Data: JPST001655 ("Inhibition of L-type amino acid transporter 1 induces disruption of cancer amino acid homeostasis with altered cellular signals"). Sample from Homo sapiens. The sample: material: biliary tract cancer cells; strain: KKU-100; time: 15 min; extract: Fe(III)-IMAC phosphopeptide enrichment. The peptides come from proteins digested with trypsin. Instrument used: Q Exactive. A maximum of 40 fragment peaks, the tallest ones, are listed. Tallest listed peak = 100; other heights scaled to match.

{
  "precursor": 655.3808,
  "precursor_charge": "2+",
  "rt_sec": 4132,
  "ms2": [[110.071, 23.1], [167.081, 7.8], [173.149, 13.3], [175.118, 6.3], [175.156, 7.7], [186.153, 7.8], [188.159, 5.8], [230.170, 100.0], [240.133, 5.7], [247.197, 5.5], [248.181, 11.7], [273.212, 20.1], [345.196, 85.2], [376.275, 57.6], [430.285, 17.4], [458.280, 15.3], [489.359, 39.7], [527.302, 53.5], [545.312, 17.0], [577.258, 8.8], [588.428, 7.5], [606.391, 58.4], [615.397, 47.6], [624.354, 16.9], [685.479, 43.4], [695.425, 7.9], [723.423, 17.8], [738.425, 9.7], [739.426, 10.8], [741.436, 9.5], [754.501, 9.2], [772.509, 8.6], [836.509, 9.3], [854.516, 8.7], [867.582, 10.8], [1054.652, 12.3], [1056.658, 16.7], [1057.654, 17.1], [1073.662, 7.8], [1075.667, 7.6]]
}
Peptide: [+229.1629]-DIS[+79.9663]PVLK[+229.1629] - 50%; alternatively [+229.1629]-DLS[+79.9663]PVLK[+229.1629] - 50%
Mass alone cannot separate the I and L versions.
Observed mass: 1308.747 Da
Assignments for the first candidate: 376.275 is y1 +K[+229.1629]; 489.359 is y2 +L; 588.428 is y3 +V; 685.479 is y4 +P; 345.196 is b1 +[+229.1629]-D; 458.280 is b2 +I; 754.501 is y5-H3PO4; 867.582 is y6-H3PO4; 527.302 is b3-H3PO4; 624.354 is b4-H3PO4; 723.423 is b5-H3PO4; 836.509 is b6-H3PO4; 430.285 is a2; 606.391 is p-H3PO4++; 230.170 is tag ion